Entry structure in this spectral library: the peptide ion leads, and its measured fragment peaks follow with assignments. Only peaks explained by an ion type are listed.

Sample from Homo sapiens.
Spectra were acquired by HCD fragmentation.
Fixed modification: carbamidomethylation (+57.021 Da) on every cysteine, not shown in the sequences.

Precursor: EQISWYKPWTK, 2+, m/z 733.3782
[101.071, 68] immonium Q
[102.055, 141] a1
[129.102, 444] y1-H2O
[130.086, 193] y1-NH3
[147.113, 393] y1
[159.092, 188] immonium W
[201.124, 80] int(IS)
[230.114, 63] a2
[240.098, 542] b2-H2O
[241.081, 148] b2-NH3
[242.150, 66] int(QI)
[248.160, 232] y2
[258.108, 950] b2
[274.118, 120] int(SW)
[284.139, 121] int(PW)
[292.164, 119] int(YK)
[353.182, 154] b3-H2O
[371.193, 124] b3
[385.186, 92] int(PWT)
[434.239, 80] y3
[440.214, 147] b4-H2O
[513.280, 114] y4-H2O
[531.293, 1000] y4
[548.284, 181] y8 2+
[604.826, 127] y9 2+
[659.388, 235] y5
[724.367, 398] precursor-H2O 2+
[822.450, 352] y6
[1008.532, 261] y7
[1095.562, 627] y8
[1208.645, 260] y9
P(correct): 99%

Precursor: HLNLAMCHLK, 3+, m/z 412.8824
[86.097, 1000] immonium L/I
[104.053, 372] immonium M
[110.072, 953] immonium H
[129.103, 170] y1-H2O
[130.086, 112] y1-NH3
[133.043, 93] immonium C(cam)
[147.113, 126] y1
[200.139, 36] int(LN-CO)
[223.155, 188] a2
[228.134, 51] int(LN)
[251.150, 505] b2
[260.197, 103] y2
[270.100, 25] int(CH-CO)
[298.097, 292] int(CH)
[344.669, 34] y5 2+
[347.182, 441] b3-H2O
[365.193, 634] b3
[397.255, 168] y3
[411.181, 125] int(CHL)
[429.138, 273] int(MCH)
[450.281, 156] a4
[478.277, 716] b4
[532.290, 32] b5-NH3
[542.220, 54] int(MCHL)
[549.314, 266] b5
[557.285, 346] y4
[680.353, 27] b6
[688.328, 533] y5
[759.359, 110] y6
[840.387, 31] b7
P(correct): 99%

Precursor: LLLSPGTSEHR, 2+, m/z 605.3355
[110.072, 34] immonium H
[155.082, 22] int(PG)
[157.098, 22] int(SP-CO)
[173.130, 33] int(LS-CO)
[175.120, 152] y1
[183.114, 46] int(LS-H2O)
[185.093, 21] int(SP)
[199.182, 609] a2
[201.125, 144] int(LS)
[227.177, 585] b2
[256.130, 18] int(PGT)
[296.198, 64] int(LLS-H2O)
[306.150, 31] y5-H2O 2+
[312.180, 214] y2
[314.209, 69] int(LLS)
[322.251, 17] b3-H2O
[340.261, 60] b3
[383.188, 91] y7-H2O 2+
[392.193, 308] y7 2+
[409.284, 26] b4-H2O
[426.704, 22] y8-H2O 2+
[427.292, 37] b4
[435.709, 77] y8 2+
[483.246, 23] y9-H2O 2+
[528.255, 74] y4
[609.266, 31] int(PGTSEH)
[629.304, 79] y5
[668.313, 25] y6-H2O
[686.326, 223] y6
[765.368, 49] y7-H2O
[766.355, 54] y7-NH3
[783.379, 1000] y7
[852.405, 43] y8-H2O
[853.391, 31] y8-NH3
[870.411, 412] y8
[965.478, 35] y9-H2O
[983.496, 351] y9
P(correct): 99%